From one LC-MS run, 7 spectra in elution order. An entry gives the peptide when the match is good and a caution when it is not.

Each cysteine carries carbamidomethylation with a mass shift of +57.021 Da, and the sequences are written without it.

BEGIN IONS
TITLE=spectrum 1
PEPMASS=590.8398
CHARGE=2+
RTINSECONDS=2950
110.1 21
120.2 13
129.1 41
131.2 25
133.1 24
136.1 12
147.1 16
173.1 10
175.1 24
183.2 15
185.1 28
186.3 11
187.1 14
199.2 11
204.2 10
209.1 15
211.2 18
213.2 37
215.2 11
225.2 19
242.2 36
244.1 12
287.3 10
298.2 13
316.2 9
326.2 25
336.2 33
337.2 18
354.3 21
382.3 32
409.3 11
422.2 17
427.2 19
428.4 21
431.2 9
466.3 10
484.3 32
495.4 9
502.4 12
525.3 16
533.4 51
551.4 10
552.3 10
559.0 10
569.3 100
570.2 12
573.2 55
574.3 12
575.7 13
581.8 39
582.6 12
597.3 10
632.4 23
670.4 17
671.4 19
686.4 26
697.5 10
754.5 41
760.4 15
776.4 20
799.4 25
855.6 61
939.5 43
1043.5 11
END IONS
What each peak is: y5 569.3; y8 855.6; y10++ 533.4; y7 754.5; prec-H2O++ 581.8; b2 213.2; b5 484.3; a2 185.1; b3 326.2; y1 175.1; y8++ 428.4; b4 427.2; a3 298.2; y5 isotope 570.2; b4-H2O 409.3; y5-H2O 551.4; b5-H2O 466.3; y6 697.5
Interpretation: DPITGKPPSLR - secure, 99%

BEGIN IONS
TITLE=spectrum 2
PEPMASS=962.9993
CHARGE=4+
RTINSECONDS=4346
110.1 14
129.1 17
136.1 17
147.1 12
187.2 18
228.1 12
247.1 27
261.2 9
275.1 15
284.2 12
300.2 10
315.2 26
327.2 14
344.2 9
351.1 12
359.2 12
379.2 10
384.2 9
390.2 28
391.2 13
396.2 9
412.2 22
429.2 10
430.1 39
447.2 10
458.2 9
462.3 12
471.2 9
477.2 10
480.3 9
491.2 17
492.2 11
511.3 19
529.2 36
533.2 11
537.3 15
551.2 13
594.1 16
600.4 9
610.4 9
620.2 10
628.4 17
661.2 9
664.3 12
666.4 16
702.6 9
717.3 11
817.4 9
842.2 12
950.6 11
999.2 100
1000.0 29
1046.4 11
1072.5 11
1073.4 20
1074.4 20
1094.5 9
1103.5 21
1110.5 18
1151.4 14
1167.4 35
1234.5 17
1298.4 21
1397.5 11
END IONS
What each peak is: y21++ 999.2; a5 529.2; y3 315.2; b10 1103.5; b2 187.2; imm. Y 136.1; y1-H2O 129.1; imm. H 110.1; y1 147.1; b15++ 842.2; y20++ 950.6; b3 300.2; b4 429.2
Interpretation: ADLEKPTAYNTYTITGLPPGPIASPSEASLQAAAHPAK - probable, 90%

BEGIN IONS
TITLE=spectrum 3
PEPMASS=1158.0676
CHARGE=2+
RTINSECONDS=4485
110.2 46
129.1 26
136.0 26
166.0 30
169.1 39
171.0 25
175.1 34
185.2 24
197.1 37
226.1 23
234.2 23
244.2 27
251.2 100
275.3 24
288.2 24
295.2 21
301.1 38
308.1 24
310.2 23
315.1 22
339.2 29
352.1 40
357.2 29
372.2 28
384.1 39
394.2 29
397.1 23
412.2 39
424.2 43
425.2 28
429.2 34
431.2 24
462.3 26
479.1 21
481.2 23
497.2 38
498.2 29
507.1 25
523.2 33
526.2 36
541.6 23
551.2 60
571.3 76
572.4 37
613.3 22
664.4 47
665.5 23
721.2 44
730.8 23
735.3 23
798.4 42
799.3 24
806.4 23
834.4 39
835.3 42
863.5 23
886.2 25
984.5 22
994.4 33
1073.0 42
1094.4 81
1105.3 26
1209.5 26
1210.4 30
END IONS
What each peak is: b2 251.2; imm. H 110.2; b3 352.1; y1-H2O 129.1; b7 886.2; y3-NH3 288.2; b4-H2O 481.2
Interpretation: IHTFEEEIEFVQGLNHSTGK - uncertain, 60%; or something else - uncertain, 40%

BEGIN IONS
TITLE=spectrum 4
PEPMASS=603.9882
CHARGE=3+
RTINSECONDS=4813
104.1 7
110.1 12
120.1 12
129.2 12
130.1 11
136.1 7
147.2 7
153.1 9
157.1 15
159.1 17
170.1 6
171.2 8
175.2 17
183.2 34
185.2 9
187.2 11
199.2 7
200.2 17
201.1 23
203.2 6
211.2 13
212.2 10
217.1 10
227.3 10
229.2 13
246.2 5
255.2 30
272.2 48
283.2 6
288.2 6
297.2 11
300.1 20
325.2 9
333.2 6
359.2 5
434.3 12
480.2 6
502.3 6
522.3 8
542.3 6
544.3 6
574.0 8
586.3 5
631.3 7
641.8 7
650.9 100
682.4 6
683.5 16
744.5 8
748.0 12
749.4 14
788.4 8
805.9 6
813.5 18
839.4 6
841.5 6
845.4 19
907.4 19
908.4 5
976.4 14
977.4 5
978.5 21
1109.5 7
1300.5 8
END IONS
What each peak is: y12++ 650.9; a2 272.2; b2 300.1; y7 845.4; y1 175.2; imm. W 159.1; y1-H2O 157.1; y8 976.4; y2-NH3 229.2; imm. H 110.1; y12+++ 434.3; y12 1300.5; y4 522.3; y6 788.4; y10++ 574.0; imm. Y 136.1; imm. M 104.1; y12-H2O++ 641.8; y2 246.2; y3 359.2; y8 isotope 977.4
Interpretation: WLPLPGGLMGHEYLAR - secure, 99%

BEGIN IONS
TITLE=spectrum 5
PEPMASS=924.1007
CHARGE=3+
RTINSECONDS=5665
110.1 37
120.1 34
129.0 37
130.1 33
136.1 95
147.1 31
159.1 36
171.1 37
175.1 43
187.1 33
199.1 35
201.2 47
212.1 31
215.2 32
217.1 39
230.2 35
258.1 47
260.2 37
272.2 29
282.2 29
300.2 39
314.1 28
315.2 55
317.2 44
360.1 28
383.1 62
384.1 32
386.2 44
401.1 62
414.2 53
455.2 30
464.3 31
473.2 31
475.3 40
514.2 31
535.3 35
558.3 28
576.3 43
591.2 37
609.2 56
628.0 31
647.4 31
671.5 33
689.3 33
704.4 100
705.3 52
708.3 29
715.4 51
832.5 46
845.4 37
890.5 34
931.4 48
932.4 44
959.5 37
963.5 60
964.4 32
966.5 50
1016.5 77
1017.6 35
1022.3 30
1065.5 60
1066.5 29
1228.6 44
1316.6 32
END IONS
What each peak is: y7 704.4; y9 963.5; y7 isotope 705.3; y19++ 931.4; y8 832.5; y5 576.3; y4 475.3; y1-H2O 129.0; y2 260.2; imm. W 159.1; y9 isotope 964.4; y6 647.4; y1 147.1; b8 1022.3; b5 708.3; y5-H2O 558.3
Interpretation: WM(+15.99)MDQSNIGSGATVAELMQGATNTLK - favoured, 70%; or WMM(+15.99)DQSNIGSGATVAELMQGATNTLK - outside chance, 20%

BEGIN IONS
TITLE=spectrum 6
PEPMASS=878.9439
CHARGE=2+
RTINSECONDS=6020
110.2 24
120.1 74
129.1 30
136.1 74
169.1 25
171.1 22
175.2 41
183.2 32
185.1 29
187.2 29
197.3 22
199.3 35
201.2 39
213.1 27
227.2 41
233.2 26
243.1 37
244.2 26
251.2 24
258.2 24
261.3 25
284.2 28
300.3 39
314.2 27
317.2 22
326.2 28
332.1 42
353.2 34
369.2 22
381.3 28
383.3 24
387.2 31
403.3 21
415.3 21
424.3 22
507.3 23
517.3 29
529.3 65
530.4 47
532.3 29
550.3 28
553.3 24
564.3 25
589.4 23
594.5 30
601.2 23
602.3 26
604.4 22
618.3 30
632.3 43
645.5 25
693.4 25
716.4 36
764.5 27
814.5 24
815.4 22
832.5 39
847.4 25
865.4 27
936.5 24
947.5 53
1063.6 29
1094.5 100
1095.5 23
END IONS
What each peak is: y9 1094.5; imm. F 120.1; y8 947.5; y5 632.3; b3-H2O 332.1; y1 175.2; y7 832.5; y3-NH3 387.2; y4 517.3; b5-H2O 532.3; b5 550.3; b2-H2O 233.2; b2 251.2; y7-H2O 814.5; y9 isotope 1095.5; y10++ 604.4; b4-H2O 403.3
Interpretation: YSVAEIFDSIDLTQR - secure, 99%

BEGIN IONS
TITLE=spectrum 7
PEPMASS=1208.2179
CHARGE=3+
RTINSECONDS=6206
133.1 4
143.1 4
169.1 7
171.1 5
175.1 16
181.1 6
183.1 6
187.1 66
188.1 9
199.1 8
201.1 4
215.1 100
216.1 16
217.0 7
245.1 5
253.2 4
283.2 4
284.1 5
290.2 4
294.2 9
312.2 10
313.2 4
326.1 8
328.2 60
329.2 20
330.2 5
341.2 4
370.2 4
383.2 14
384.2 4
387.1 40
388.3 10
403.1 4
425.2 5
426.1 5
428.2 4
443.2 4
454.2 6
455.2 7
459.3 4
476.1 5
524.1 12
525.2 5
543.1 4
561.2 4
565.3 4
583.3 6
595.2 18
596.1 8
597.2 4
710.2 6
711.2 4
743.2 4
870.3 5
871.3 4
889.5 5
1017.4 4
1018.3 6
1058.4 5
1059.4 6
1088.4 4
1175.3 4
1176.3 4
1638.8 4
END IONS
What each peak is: b2 215.1; a2 187.1; b3 328.2; y3 387.1; y5 595.2; y1 175.1; y4 524.1; y3 isotope 388.3; y5 isotope 596.1; y6 710.2; y7 870.3; y4 isotope 525.2; y8 1017.4; b4 459.3; y9 1088.4; y2 290.2; y3-NH3 370.2
Interpretation: TILMPTLAAECSLDLGCPIDEFSAFCDAHPDR - probable, 90%

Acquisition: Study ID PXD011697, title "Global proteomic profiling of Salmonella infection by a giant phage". The origin of the sample is Salmonella phage SPN3US. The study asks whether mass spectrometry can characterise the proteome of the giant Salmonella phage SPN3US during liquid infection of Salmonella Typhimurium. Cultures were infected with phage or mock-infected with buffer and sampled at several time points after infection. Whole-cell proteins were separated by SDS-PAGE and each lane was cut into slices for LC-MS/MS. Conditions of this sample: material: cells; medium: M9CA medium with glucose. Enzyme: trypsin. Source instrument: Orbitrap Fusion Lumos. Low-resolution MS/MS; allow 0.5 m/z on fragment masses.